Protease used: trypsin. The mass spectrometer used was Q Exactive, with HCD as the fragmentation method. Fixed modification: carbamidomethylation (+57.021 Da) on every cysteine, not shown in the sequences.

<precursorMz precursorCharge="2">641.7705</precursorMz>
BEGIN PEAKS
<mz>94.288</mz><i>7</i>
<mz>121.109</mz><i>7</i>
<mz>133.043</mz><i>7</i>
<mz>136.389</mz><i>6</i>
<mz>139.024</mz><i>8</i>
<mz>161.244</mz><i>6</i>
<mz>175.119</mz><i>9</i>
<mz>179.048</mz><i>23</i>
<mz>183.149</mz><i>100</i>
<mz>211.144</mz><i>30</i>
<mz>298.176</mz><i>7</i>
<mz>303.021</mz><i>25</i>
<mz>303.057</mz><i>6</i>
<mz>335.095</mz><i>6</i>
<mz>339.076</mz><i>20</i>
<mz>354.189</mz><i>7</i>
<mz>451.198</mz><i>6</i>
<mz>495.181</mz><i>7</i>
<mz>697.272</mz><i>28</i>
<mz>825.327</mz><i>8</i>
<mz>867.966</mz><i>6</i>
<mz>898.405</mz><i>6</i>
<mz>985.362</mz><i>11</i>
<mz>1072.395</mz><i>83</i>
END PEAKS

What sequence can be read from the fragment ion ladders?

With a charge of 2+, the precursor at m/z 641.7705 amounts to 1281.526 Da as a neutral molecule.

We read the y series from the C-terminus, starting from water plus a proton (19.018):
y1 175.119: +156.101 = R
y3 495.181: +320.062 = a mass that would fit C(+57.02) + C(+57.02)
y5 697.272: +202.091 = a gap, perhaps A + M, or T + T
y6 825.327: +128.055 = Q
y7 985.362: +160.035 = C(+57.02)
y8 1072.395: +87.033 = S
From: last y ion; to: whole peptide (MH+); difference: 210.14 = a gap, perhaps L/I + P

b ions: N-terminus first, starting mass one proton (1.007):
b2 211.144: +210.137 = a gap, perhaps L/I + P
b3 298.176: +87.032 = S

Partial sequence: [210.137]SCQ[202.091][320.062]R.

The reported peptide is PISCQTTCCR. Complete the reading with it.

210.137: PI, 210.137 by calculation
202.091: TT, 202.095 by calculation
320.062: C(+57.02)C(+57.02), 320.061 by calculation
Peptide mass: 1281.526 Da (calculated).

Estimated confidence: confident
Peak identities: 175.119 [y1], 495.181 [y3], 697.272 [y5], 825.327 [y6], 985.362 [y7], 1072.395 [y8], 211.144 [b2], 298.176 [b3], 183.149 [a2], 133.043 [immonium C(cam)]